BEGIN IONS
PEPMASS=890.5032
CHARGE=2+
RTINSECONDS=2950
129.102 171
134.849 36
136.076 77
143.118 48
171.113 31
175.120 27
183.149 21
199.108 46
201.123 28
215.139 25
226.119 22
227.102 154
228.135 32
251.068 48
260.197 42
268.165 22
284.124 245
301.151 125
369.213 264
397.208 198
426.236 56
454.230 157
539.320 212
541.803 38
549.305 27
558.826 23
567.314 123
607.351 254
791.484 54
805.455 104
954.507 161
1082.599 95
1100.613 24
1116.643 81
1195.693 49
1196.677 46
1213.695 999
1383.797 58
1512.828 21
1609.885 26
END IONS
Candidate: GLPEGIPPLDRFLDKL (high, 99%)
Modifications: none
Molecular formula: C83H134N20O23
Calculated monoisotopic mass: 1778.9931 Da
Bonds covered: 8 of 15
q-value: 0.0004
Precursor neutral mass: 1778.992 Da
Residues the ladder does not order: G1-L2, P8-D10, R11-D14, K15-L16
Labelled peaks: {"260.197": "y2+", "791.484": "y6+", "1116.643": "y9+", "558.826": "y9++", "1213.695": "y10+", "607.351": "y10++", "1383.797": "y12+", "1609.885": "y14+", "805.455": "y14++", "171.113": "b2+", "268.165": "b3+", "397.208": "b4+", "454.230": "b5+", "567.314": "b6+", "1195.693": "y10-H2O+", "1196.677": "y10-NH3+", "549.305": "b6-H2O+", "143.118": "a2+", "369.213": "a4+", "426.236": "a5+", "539.320": "a6+", "199.108": "int. PE-CO", "227.102": "int. PE", "284.124": "int. PEG"}

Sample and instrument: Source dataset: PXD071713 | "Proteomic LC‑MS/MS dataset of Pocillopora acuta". The sample was sourced from Pocillopora acuta. Recorded for this sample: material: whole larvae (pool of 10); time: planula larva. The enzyme used for digestion was trypsin. Instrument used: Q Exactive HF. Fragmentation used: HCD.